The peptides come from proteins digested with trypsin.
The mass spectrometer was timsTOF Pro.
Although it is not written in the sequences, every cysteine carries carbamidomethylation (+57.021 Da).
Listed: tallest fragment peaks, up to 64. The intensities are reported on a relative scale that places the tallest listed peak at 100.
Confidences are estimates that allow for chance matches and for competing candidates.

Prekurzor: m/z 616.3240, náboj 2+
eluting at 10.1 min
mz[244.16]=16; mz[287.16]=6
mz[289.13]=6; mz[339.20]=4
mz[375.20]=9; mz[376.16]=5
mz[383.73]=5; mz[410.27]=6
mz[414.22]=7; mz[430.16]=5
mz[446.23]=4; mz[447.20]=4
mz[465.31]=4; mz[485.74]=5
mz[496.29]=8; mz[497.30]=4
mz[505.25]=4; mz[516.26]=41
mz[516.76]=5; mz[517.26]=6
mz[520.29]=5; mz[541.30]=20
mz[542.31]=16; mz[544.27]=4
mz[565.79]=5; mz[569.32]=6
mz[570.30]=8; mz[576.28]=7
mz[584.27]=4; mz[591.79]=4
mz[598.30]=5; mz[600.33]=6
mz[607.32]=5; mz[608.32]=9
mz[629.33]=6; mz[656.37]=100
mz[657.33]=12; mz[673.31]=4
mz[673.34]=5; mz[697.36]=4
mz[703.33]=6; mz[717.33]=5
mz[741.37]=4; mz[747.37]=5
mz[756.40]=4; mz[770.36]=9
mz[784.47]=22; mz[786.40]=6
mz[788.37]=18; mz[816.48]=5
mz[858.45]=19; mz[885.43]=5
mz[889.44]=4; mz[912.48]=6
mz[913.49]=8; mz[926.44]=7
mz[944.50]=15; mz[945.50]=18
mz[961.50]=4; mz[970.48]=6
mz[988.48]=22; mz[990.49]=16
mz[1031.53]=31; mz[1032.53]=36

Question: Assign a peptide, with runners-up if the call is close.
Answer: TVSCKPLAMPK
Confidence: almost certain

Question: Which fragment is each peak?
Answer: y6 (656.37), y9++ (516.26), y9 isotope (1032.53), y9 (1031.53), y7 (784.47), b9 (988.48), y2 (244.16), y8 (944.50), y3 (375.20), b5 (576.28), b9-H2O (970.48), KPLA internal (410.27), b7 (786.40), y10++ (565.79), b9-H2O++ (485.74), b6 (673.34), b4-H2O (430.16), SCK internal (376.16), prec-H2O++ (607.32), y4 (446.23)

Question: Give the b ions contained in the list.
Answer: b5, b6, b7 and b9.